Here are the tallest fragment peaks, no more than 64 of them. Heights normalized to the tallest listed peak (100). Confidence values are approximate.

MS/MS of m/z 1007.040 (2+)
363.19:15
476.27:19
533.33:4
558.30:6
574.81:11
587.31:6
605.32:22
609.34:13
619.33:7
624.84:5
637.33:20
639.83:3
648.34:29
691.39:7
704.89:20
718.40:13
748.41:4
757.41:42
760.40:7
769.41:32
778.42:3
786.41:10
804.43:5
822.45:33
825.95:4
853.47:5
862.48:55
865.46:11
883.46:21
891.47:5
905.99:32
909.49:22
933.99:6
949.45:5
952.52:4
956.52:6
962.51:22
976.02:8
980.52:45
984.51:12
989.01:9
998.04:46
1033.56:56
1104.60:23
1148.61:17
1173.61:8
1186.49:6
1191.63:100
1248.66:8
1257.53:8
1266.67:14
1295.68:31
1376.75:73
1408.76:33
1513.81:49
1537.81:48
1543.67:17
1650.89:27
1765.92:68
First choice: TTSPIHK[Carbamidomethyl]SAPAFIELDTK [75%]
Precursor neutral mass: 2012.065 Da
Interpreted peaks:
  363.19 y3+
  476.27 y4+
  533.33 internal PIHK[Carbamidomethyl]
  558.30 internal PAFIE
  574.81 b11++
  587.31 y5-H2O+
  605.32 y5+
  609.34 a6+
  637.33 b6+
  639.83 b12-NH3++
  648.34 b12++
  691.39 internal PIHK[Carbamidomethyl]SA
  704.89 b13++
  718.40 y6+
  748.41 y13-H2O++
  757.41 y13++
  760.40 b14-H2O++
  769.41 b14++
  804.43 b7-H2O+
  822.45 b7+
  825.95 b15++
  853.47 y15-H2O++
  862.48 y15++
  865.46 y7+
  883.46 b16++
  891.47 b8-H2O+
  905.99 y16++
  909.49 b8+
  933.99 b17++
  956.52 y17++
  962.51 b9-H2O+
  980.52 b9+
  998.04 prec-H2O++
  1033.56 y9+
  1104.60 y10+
  1148.61 b11+
  1173.61 y11-H2O+
  1191.63 y11+
  1295.68 b12+
  1376.75 y12+
  1408.76 b13+
  1513.81 y13+
  1537.81 b14+
  1650.89 b15+
  1765.92 b16+

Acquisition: Sample origin: Arabidopsis thaliana. The sample: strain: Col-0; time: 2.5 weeks growth; medium: soil, 16 hour photoperiod. The peptides come from proteins digested with trypsin. Instrument used: Q Exactive.